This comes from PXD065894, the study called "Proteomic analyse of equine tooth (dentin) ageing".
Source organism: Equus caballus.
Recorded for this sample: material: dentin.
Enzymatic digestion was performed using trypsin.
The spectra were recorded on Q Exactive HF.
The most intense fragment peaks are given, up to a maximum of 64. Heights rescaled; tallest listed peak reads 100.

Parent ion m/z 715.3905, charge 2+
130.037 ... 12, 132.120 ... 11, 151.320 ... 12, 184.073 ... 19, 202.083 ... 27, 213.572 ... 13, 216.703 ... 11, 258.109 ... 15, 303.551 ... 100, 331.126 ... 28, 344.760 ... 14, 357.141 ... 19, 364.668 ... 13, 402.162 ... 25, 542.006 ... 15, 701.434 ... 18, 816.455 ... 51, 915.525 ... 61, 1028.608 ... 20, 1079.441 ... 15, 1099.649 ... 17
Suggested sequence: [+57.0215]-SGEAIVDAALSALR [doubtful, 35%]
Fragment ions: 184.073 -> b2-H2O; 202.083 -> b2; 258.109 -> int. GEA; 331.126 -> b3; 402.162 -> b4; 701.434 -> y7; 816.455 -> y8; 915.525 -> y9; 1028.608 -> y10; 1099.649 -> y11